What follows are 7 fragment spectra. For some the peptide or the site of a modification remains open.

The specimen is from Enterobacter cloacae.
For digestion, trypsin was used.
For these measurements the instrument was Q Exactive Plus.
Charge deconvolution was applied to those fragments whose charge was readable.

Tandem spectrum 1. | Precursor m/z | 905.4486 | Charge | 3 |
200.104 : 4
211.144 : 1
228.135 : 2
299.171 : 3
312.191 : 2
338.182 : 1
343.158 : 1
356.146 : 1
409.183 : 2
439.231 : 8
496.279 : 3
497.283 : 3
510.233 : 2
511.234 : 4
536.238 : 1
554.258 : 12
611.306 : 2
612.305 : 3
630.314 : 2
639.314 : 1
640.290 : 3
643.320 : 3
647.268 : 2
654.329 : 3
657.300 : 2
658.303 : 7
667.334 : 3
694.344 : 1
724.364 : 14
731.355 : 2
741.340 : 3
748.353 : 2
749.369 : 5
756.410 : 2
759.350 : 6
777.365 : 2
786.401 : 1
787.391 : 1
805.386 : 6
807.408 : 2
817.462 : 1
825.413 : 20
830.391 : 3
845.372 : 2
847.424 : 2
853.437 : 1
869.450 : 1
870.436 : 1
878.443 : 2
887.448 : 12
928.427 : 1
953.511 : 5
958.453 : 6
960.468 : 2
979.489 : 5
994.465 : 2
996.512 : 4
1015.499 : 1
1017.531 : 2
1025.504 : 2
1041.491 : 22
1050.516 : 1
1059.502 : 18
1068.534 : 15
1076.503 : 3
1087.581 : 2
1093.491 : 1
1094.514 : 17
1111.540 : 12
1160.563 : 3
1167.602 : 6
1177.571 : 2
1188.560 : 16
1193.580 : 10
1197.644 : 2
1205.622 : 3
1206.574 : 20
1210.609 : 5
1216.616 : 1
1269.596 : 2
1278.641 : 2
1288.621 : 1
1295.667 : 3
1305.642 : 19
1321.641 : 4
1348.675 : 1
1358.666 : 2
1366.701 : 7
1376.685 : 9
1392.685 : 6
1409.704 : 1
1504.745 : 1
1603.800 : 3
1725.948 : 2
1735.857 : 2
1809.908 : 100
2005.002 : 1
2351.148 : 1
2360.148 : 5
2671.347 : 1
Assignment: LPTPEEYQTFVAQVDK(+43.01)TAVDTYR
Assignment confidence: 0.90
Chemical formula: C121H184N30O41; Monoisotopic mass: 2713.3235 Da; Precursor mass error: +0.2 ppm; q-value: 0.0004; Stretches of unproven order: L1-P2, P4-E6, A18-V19, Y22-R23
Annotation: {"200.104": "int(AQ)", "211.144": "b2", "228.135": "int(QV)", "299.171": "int(VAQ)", "312.191": "b3", "338.182": "y2", "356.146": "int(PEE)", "439.231": "y3", "554.258": "y4", "647.268": "int(PEEYQ)", "667.334": "b6", "724.364": "y6", "807.408": "y7-H2O", "825.413": "y7", "830.391": "b7", "870.436": "y15-NH3++", "958.453": "b8", "979.489": "y8-NH3", "996.512": "y8", "1015.499": "y17-H2O++", "1041.491": "b9-H2O", "1059.502": "b9", "1094.514": "y9-NH3", "1111.540": "y9", "1188.560": "b10-H2O", "1193.580": "y10-NH3", "1206.574": "b10", "1210.609": "y10", "1288.621": "b11-NH3", "1305.642": "b11", "1321.641": "y11-NH3", "1348.675": "a12", "1358.666": "b12-H2O", "1376.685": "b12", "1392.685": "y12-NH3", "1409.704": "y12", "1504.745": "b13", "1603.800": "b14", "2360.148": "b21-NH3"}

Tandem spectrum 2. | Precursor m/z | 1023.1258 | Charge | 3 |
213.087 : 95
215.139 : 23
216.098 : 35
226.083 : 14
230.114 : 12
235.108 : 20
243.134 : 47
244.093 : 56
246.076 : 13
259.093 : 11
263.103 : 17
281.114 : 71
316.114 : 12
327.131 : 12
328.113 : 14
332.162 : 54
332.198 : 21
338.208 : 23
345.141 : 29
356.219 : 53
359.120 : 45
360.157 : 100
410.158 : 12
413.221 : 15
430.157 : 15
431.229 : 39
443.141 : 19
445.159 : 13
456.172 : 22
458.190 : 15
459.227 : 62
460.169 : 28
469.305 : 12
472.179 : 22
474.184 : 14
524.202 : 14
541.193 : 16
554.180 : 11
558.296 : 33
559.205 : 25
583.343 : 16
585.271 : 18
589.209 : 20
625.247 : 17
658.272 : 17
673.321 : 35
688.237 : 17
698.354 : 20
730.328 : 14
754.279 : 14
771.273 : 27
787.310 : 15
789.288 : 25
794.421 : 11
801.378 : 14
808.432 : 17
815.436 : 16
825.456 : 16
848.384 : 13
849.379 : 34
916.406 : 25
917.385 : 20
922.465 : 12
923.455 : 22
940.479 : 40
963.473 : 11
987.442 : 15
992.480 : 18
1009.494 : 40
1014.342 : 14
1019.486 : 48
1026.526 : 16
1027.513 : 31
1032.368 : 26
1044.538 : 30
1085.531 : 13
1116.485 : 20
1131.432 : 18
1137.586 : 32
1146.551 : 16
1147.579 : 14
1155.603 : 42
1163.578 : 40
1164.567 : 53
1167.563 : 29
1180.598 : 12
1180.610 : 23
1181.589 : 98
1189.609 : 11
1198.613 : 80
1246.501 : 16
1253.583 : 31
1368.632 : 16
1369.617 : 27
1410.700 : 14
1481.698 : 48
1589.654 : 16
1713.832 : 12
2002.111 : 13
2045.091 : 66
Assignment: ELLLNNQDSK(+43.01)PDFVVDGADAEETNEDF
Assignment confidence: 0.90
Chemical formula: C130H195N33O53; Monoisotopic mass: 3066.3578 Da; Precursor mass error: -0.7 ppm; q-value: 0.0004; Stretches of unproven order: E1-L2, N6-Q7, P11-D12, F13-E21, D26-F27
Annotation: {"215.139": "a2", "243.134": "b2", "244.093": "int(DGA)", "263.103": "y2-H2O", "281.114": "y2", "316.114": "int(DAE)", "327.131": "int(ETN-H2O)", "338.208": "b3-H2O", "345.141": "int(ETN)", "356.219": "b3", "359.120": "int(NED)", "360.157": "int(PDF)", "410.158": "y3", "445.159": "int(DAEE)", "459.227": "int(PDFV)", "460.169": "int(TNED)", "469.305": "b4", "472.179": "int(NNQD)", "474.184": "int(EETN)", "524.202": "y4", "558.296": "int(PDFVV)", "583.343": "b5", "625.247": "y5", "673.321": "int(PDFVVD)", "754.279": "y6", "808.432": "b7-NH3", "825.456": "b7", "922.465": "b8-H2O", "923.455": "b8-NH3", "940.479": "b8", "1009.494": "b9-H2O", "1027.513": "b9", "1180.598": "b10-H2O", "1181.589": "b10-NH3", "1198.613": "b10", "1410.700": "b12"}

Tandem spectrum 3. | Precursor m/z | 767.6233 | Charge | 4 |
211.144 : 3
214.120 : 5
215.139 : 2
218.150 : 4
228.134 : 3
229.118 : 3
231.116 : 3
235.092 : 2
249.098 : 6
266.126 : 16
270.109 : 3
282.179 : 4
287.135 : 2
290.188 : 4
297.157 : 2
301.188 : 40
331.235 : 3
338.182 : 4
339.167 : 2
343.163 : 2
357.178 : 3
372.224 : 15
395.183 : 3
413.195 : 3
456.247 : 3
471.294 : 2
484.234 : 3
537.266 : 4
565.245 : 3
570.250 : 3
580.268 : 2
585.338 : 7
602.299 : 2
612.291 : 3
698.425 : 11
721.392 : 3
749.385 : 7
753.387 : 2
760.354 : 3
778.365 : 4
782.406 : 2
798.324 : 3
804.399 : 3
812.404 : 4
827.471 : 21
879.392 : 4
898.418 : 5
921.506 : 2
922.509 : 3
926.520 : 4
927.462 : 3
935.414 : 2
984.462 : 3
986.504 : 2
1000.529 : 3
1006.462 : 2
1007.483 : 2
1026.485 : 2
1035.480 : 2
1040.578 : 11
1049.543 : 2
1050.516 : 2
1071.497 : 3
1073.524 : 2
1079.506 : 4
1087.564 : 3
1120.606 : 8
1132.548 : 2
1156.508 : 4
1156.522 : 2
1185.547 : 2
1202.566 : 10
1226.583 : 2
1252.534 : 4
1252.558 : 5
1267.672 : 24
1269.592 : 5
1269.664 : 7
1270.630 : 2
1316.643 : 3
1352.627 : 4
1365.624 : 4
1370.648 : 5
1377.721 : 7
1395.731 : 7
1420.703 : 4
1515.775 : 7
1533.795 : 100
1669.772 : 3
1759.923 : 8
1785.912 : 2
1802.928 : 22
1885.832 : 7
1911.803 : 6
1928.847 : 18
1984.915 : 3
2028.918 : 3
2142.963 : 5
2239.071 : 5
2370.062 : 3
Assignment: (+27.99)-KNHKEEM(+15.99)SQLTGQNSGDVNVEINVAPGK
Assignment confidence: 0.60
Next best: KNHK(+27.99)EEM(+15.99)SQLTGQNSGDVNVEINVAPGK - 0.05
The site of the modification is ambiguous.
Annotation, assuming the first: {"287.135": "int(TGQ)", "301.188": "y3", "339.167": "int(EIN-H2O)", "343.163": "int(NVE)", "357.178": "int(EIN)", "372.224": "y4", "456.247": "int(NVEI)", "471.294": "y5", "570.250": "b9-NH3++", "585.338": "y6", "698.425": "y7", "778.365": "b13++", "812.404": "y16-NH3++", "827.471": "y8", "898.418": "b16-H2O++", "926.520": "y9", "1040.578": "y10", "1071.497": "b19++", "1156.508": "b9", "1185.547": "b21++", "1252.558": "b10-NH3", "1269.592": "b10", "1352.627": "b11-H2O", "1370.648": "b11", "1669.772": "b14", "1911.803": "b17-NH3", "1928.847": "b17", "2370.062": "b21"}

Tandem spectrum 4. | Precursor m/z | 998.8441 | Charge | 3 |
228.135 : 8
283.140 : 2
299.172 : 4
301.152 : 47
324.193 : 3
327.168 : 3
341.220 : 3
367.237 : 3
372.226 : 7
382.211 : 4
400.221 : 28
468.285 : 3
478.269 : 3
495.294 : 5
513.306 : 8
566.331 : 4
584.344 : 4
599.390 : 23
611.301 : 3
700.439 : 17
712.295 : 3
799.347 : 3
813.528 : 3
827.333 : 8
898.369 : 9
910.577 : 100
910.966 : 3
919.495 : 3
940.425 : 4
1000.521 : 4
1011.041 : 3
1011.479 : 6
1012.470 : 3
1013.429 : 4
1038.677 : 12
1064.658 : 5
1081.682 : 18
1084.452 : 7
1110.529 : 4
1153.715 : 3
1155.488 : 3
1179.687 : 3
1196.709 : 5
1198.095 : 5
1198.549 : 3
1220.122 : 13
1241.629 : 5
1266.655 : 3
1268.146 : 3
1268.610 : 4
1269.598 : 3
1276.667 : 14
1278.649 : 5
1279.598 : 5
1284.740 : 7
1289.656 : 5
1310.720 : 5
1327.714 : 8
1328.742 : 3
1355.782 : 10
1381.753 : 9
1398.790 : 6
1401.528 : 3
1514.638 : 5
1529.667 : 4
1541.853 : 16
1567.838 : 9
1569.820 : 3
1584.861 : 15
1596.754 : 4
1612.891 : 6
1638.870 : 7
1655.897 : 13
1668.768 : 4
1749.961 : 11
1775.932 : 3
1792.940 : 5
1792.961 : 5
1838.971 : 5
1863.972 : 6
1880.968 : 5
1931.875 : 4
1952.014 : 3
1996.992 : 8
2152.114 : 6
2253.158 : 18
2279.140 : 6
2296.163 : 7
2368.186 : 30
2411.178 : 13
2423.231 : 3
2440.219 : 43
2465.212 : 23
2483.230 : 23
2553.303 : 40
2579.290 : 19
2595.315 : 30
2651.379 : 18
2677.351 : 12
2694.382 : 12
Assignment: unassigned

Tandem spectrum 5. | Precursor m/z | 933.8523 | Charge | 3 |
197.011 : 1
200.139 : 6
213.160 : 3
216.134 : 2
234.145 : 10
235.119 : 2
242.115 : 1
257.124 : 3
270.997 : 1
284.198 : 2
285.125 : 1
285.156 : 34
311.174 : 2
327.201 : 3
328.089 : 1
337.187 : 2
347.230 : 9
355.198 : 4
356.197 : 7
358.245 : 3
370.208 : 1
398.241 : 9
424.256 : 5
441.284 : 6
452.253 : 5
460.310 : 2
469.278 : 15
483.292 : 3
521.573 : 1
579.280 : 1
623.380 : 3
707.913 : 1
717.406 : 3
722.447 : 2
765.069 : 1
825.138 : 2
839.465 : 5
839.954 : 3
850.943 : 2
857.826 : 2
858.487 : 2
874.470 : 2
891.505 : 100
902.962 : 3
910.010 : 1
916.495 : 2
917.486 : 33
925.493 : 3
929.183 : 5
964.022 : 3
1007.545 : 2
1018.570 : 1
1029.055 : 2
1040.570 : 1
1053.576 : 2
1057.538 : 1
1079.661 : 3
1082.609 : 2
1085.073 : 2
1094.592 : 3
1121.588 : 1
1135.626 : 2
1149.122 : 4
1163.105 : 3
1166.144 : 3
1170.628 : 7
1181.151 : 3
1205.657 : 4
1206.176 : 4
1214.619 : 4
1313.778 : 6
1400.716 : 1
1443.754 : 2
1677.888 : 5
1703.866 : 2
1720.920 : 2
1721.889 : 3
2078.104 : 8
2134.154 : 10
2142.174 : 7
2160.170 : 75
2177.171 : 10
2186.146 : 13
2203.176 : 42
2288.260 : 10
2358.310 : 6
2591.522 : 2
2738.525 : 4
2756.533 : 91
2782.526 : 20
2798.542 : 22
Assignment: GQVLAKPGSIKPHTK(+43.01)FESEVYILSK
Assignment confidence: 0.85
Chemical formula: C128H207N33O37; Monoisotopic mass: 2798.5331 Da; Precursor mass error: +0.7 ppm; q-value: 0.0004; Stretches of unproven order: G1-V3, G8-K11, P12-H13, F16-E19, S24-K25
Annotation: {"216.134": "y2-H2O", "234.145": "y2", "242.115": "int(PGS)", "284.198": "int(VLA)", "285.156": "b3", "347.230": "y3", "355.198": "int(PGSI)", "370.208": "int(KPGS)", "398.241": "b4", "441.284": "a5", "452.253": "b5-NH3", "460.310": "y4", "469.278": "b5", "483.292": "int(PGSIK)", "623.380": "y5", "707.913": "b14++", "722.447": "y6", "858.487": "b16-NH3++", "916.495": "y15-NH3++", "1053.576": "y18++", "1079.661": "b11", "1166.144": "y20++", "1170.628": "b21++", "1214.619": "y10", "1313.778": "b13", "1703.866": "y14-NH3", "2078.104": "b19", "2160.170": "b20-NH3", "2177.171": "b20", "2186.146": "y19-NH3", "2203.176": "y19"}

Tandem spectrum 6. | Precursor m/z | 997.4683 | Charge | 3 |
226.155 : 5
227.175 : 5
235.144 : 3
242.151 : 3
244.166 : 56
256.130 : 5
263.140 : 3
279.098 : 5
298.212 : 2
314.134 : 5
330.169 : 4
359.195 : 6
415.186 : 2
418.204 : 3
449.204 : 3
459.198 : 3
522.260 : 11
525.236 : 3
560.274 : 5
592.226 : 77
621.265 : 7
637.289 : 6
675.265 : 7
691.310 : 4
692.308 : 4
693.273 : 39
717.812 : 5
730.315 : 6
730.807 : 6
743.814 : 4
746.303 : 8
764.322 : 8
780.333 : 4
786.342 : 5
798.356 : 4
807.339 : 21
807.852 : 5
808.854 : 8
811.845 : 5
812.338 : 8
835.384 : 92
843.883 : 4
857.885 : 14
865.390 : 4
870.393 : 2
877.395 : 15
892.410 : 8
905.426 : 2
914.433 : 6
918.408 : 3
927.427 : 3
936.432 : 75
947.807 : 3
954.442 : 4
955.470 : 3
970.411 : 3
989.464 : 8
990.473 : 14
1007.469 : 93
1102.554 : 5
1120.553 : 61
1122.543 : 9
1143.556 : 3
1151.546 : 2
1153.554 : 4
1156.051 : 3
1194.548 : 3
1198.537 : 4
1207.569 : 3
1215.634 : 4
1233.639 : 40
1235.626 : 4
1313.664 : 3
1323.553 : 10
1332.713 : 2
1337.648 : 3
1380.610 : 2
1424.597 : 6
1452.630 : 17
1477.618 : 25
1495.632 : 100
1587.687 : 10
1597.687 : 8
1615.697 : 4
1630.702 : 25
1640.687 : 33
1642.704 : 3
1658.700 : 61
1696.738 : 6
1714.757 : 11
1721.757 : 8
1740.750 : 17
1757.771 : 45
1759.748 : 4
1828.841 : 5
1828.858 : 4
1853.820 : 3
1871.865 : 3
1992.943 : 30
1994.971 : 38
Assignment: ATTDK(+43.01)EDAYRDADYVIIATPTDYDPK
Assignment confidence: 0.90
Chemical formula: C130H196N32O49; Monoisotopic mass: 2989.3829 Da; Precursor mass error: +0.1 ppm; Stretches of unproven order: A1-K5, D7-R10, D11-A12, P20-T21, P25-K26
Annotation: {"226.155": "y2-H2O", "227.175": "int(II)", "235.144": "int(YV-CO)", "244.166": "y2", "256.130": "b3-H2O", "263.140": "int(YV)", "279.098": "int(DY)", "298.212": "int(IIA)", "314.134": "int(PTD)", "359.195": "y3", "415.186": "int(TPTD)", "418.204": "y7++", "449.204": "int(ADYV)", "522.260": "y4", "560.274": "b5", "592.226": "int(PTDYD)", "637.289": "y5", "835.384": "y7", "870.393": "b15-H2O++", "918.408": "y8-H2O", "927.427": "b16-NH3++", "936.432": "y8", "989.464": "y9-H2O", "1007.469": "y9", "1102.554": "y10-H2O", "1120.553": "y10", "1151.546": "y20++", "1194.548": "b10", "1207.569": "y21-NH3++", "1215.634": "y11-H2O", "1233.639": "y11", "1332.713": "y12", "1380.610": "b12", "1477.618": "b13-H2O", "1495.632": "b13", "1630.702": "a14", "1640.687": "b14-H2O", "1658.700": "b14", "1740.750": "b15-NH3", "1757.771": "b15", "1853.820": "b16-NH3"}

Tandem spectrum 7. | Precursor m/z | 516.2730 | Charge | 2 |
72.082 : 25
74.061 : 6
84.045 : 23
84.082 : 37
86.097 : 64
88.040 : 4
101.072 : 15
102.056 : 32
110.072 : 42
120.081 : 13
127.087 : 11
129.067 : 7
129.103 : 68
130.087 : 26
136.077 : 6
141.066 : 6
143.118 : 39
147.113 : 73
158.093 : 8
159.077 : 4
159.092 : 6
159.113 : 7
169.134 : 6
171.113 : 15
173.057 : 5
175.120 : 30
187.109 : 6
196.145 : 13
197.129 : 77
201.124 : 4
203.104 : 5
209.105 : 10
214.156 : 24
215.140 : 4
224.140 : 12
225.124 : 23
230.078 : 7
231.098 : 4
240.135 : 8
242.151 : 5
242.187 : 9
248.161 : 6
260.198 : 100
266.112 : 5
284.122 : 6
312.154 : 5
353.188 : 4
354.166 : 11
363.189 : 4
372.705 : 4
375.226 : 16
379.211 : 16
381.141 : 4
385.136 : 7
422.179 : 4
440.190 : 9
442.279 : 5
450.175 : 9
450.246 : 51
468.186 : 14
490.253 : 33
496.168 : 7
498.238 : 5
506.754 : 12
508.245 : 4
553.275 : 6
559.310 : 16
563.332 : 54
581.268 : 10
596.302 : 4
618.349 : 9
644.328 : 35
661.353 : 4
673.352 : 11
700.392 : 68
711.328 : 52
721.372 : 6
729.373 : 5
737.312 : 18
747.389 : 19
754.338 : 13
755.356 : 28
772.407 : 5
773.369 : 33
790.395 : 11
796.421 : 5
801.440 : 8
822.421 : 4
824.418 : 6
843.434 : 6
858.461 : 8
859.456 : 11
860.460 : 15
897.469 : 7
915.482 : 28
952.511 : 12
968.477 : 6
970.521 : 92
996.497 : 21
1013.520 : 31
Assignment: QLEK(+43.01)DDIK
Assignment confidence: 0.90
Chemical formula: C43H74N12O17; Monoisotopic mass: 1030.5295 Da; Precursor mass error: +1.9 ppm; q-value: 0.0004; Stretches of unproven order: Q1-L2
Annotation: {"84.045": "imm. E-H2O", "84.082": "imm. K-NH3", "86.097": "imm. L/I", "88.040": "imm. D", "101.072": "a1", "102.056": "imm. E", "129.103": "y1-H2O", "130.087": "y1-NH3", "147.113": "y1", "214.156": "a2", "224.140": "b2-H2O", "225.124": "b2-NH3", "242.151": "b2", "242.187": "y2-H2O", "260.198": "y2", "354.166": "b3-NH3", "375.226": "y3", "490.253": "y4", "644.328": "y5-NH3", "661.353": "y5", "754.338": "b6-H2O", "773.369": "y6-NH3", "790.395": "y6"}